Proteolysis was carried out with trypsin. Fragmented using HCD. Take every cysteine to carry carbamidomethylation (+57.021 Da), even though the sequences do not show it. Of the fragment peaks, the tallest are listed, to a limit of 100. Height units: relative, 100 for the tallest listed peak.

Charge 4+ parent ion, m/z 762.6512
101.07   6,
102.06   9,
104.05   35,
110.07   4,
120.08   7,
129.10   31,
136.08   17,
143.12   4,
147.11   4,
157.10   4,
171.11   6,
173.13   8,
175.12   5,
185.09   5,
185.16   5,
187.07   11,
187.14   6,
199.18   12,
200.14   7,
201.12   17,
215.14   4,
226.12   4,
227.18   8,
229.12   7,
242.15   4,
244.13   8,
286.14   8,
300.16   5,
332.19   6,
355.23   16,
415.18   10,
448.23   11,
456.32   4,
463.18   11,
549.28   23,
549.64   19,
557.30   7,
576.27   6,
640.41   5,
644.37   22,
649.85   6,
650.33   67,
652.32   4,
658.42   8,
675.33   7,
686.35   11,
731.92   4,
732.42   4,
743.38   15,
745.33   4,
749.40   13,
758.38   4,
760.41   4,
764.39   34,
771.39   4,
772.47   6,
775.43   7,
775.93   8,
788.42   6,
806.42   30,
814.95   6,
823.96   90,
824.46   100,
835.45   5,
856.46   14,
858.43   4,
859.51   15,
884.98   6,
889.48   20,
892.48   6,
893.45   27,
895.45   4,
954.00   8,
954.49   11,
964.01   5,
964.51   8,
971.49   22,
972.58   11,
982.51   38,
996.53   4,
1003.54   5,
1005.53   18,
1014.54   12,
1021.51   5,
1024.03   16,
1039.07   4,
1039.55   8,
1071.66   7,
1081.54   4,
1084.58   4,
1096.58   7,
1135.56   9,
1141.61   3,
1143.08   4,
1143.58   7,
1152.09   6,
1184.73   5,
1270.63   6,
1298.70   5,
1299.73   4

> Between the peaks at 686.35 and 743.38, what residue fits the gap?
For a gap of 57.03, the match is glycine (G), with residue mass 57.02.

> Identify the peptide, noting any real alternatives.
ILQMAEGIDIGEMPSYDLVLSKPSKGQK (99%)

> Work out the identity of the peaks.
Q immonium at 101.07 | E immonium at 102.06 | M immonium at 104.05 | y1-H2O+ at 129.10 | Y immonium at 136.08 | y1+ at 147.11 | a2+ at 199.18 | b2+ at 227.18 | int GID at 286.14 | int EGI at 300.16 | y3+ at 332.19 | b3+ at 355.23 | int EGID at 415.18 | int PSYD at 463.18 | y15+++ at 549.64 | int PSYDL at 576.27 | y6+ at 644.37 | int PSYDLV at 675.33 | b6+ at 686.35 | y13++ at 731.92 | y13++ isotope at 732.42 | b7+ at 743.38 | y7+ at 772.47 | y14++ at 775.43 | y14++ isotope at 775.93 | y15-H2O++ at 814.95 | y15++ at 823.96 | y15++ isotope at 824.46 | b8+ at 856.46 | y8+ at 859.51 | y16++ at 889.48 | y17++ at 954.00 | y17++ isotope at 954.49 | b9+ at 971.49 | y9+ at 972.58 | y18++ at 982.51 | y10+ at 1071.66 | b10+ at 1084.58 | y20++ at 1096.58 | y11+ at 1184.73 | b12+ at 1270.63

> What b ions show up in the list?
b2, b3, b6, b7, b8, b9, b10 and b12.

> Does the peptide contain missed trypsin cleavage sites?
Yes; the enzyme missed 1, after K25.